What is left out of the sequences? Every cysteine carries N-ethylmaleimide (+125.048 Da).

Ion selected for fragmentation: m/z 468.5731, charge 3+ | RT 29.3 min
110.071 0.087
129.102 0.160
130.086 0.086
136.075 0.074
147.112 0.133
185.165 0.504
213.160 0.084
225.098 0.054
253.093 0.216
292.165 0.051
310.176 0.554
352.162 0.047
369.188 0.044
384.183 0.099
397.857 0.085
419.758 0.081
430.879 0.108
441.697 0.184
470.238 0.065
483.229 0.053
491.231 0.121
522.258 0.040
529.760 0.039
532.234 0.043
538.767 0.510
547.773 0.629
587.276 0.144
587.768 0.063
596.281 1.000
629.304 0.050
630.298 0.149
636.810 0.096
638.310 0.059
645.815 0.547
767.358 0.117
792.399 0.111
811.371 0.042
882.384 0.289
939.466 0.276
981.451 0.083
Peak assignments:
y1 +K	147.112
y2 +Y	310.176
y4 +PD	522.258
y6 +NR	792.399
y7 +F	939.466
y7++	470.238
y8++ +H	538.767
y9++ +D	596.281
y9+++	397.857
y10++ +V	645.815
y10+++	430.879
b2 +LV	213.160
b9++	547.773
b10++ +Y	629.304
y1-H2O	129.102
y1-NH3	130.086
y2-H2O	292.165
y8-H2O++	529.760
y9-H2O++	587.276
y9-NH3++	587.768
y10-H2O++	636.810
a2	185.165
internal DH-CO	225.098
internal DH	253.093
internal VDH	352.162
internal RPD	369.188
internal NRPD	483.229
immonium H	110.071
immonium Y	136.075
Best match: LVDHFNRPDYK
P(correct): 99%
Chemical formula: C64H94N18O18
Calculated monoisotopic mass: 1402.6993 Da
Precursor mass error: -1.3 ppm
Cleavages seen: 8 of 10
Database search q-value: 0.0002
Source protein: BY PROTMAP: gi|472588457|gb|EMS25929.1| CRAL/TRIO domain-containing protein [Rhodosporidium toruloides NP11] gi|647396249|emb|CDR38273.1| RHTO0S03e07294g1_1 [Rhodosporidium toruloides] (FGENESH: predicted gene_1.565, A0A0K3C4X5)
Location: 49-59
Species: Rhodotorula toruloides
Residues whose order the peaks leave open: N6-R7, P8-D9

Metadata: Organisms in this study: Yarrowia lipolytica and Rhodotorula toruloides. Experimental condition: strain: IFO0880; material: cells; method: label-free data-dependent acquisition, Orbitrap Fusion Lumos. Enzymatic digestion was performed using trypsin. How were the ions fragmented? By HCD.